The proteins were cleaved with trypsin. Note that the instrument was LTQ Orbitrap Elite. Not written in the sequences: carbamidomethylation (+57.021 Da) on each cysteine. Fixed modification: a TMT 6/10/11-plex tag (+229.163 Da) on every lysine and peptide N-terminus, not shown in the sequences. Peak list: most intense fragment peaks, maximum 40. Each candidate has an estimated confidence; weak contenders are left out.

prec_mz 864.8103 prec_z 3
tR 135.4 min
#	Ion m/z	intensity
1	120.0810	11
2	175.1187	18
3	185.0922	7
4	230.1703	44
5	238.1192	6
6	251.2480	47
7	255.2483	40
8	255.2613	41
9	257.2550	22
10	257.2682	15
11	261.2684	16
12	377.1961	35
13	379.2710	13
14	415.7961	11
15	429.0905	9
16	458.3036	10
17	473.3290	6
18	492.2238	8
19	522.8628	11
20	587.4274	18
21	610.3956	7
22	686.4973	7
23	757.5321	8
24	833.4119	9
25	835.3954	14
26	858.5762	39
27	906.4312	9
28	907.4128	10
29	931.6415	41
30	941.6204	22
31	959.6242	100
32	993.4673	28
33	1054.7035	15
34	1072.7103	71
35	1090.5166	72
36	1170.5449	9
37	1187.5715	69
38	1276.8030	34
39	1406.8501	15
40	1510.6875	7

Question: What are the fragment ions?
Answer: 175.1187 is y1 +R, 377.1961 is y3 +AM, 492.2238 is y4 +D, 835.3954 is y7 +TIE, 906.4312 is y8 +A, 993.4673 is y9 +S, 1090.5166 is y10 +P, 1187.5715 is y11 +P, 587.4274 is b1 +K, 686.4973 is b2 +V, 757.5321 is b3 +A, 379.2710 is b3(2+), 858.5762 is b4 +T, 959.6242 is b5 +T, 1072.7103 is b6 +L, 610.3956 is b7(2+) +F, 1276.8030 is b8 +G, 1170.5449 is y11-17, 941.6204 is b5-18, 1054.7035 is b6-18, 185.0922 is internal PS, 120.0810 is imm F, 230.1703 is cleaved tag

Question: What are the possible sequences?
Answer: KVATTLFGEPPSATIEDAMR (99%)

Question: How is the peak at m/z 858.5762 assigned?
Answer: At m/z 858.5762: b4, corresponding to the first 4 residues (KVAT), charge 1+.

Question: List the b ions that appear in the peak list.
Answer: b1, b2, b3, b4, b5, b6, b7 and b8.